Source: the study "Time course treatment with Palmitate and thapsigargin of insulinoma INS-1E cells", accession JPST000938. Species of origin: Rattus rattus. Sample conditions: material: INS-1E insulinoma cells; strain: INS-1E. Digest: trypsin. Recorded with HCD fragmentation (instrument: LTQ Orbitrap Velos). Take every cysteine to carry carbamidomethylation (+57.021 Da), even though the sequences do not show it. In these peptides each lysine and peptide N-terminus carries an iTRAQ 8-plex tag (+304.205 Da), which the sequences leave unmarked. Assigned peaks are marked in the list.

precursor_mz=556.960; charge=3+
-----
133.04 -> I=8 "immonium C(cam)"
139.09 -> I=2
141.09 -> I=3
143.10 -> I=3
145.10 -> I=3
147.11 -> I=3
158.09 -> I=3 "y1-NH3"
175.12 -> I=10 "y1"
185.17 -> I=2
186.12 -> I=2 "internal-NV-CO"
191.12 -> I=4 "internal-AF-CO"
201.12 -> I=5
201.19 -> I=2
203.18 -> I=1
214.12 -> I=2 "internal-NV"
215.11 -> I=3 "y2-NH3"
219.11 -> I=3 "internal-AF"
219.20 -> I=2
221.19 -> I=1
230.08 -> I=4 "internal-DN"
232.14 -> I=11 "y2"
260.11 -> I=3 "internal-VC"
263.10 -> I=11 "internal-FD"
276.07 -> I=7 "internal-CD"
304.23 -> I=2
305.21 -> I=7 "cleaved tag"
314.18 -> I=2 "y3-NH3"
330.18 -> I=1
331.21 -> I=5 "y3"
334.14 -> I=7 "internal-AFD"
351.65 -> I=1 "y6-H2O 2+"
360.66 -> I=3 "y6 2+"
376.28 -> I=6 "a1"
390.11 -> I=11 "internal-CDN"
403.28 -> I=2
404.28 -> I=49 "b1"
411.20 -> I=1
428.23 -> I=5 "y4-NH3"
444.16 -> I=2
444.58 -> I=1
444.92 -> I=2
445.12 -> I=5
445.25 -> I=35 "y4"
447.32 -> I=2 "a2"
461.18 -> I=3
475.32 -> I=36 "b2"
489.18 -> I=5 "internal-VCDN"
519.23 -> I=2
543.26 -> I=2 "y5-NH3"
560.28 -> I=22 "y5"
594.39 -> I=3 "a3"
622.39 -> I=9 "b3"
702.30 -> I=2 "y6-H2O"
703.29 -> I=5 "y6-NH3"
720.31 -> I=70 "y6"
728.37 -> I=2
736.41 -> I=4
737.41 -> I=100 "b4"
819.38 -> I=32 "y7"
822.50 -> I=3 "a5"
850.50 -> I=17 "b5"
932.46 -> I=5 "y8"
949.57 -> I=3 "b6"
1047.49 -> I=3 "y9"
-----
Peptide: VAFDIVCDNVGR
Match confidence: 0.99
Elemental formula: C65[13C]7H117N20[15N]O22S | Calculated mass: 1667.8608 Da | Share of listed intensity explained: 91% | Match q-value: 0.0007 | Precursor neutral mass: 1667.858 Da | Residues whose order the peaks leave open: none